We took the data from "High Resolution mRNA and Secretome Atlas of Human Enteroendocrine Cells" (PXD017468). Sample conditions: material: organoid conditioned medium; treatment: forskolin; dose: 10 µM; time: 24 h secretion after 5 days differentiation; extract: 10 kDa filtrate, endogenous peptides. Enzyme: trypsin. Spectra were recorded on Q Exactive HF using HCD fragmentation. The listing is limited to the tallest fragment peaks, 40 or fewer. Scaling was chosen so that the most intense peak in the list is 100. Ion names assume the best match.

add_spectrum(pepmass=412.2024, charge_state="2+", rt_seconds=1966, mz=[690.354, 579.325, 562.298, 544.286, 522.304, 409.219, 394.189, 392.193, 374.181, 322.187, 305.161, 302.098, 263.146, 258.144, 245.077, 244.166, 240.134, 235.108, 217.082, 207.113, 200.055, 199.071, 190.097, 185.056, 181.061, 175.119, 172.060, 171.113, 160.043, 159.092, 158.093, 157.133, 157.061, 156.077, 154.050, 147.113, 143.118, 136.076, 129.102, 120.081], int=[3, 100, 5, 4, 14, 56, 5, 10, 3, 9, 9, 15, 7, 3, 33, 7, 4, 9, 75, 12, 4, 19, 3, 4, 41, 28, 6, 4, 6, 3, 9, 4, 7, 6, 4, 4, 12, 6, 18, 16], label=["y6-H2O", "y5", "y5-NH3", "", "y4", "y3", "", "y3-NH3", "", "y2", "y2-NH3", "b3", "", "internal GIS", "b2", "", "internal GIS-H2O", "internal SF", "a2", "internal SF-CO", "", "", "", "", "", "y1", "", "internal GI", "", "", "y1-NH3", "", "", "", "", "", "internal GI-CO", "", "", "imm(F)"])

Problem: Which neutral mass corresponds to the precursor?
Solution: Multiplying (m/z − 1.00728) by 2 gives a neutral mass of 822.390 Da.

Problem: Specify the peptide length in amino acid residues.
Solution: The peptide is 7 residues long.

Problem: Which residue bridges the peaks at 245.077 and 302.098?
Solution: The distance between the peaks is 57.021, which fits the residue mass of glycine (G), 57.021.

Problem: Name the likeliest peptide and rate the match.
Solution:
1. DEGISFR - 99%

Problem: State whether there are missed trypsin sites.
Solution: No, none.

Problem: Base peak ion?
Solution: That peak, m/z 579.325, is y5: the last 5 residues (GISFR), charge 1+.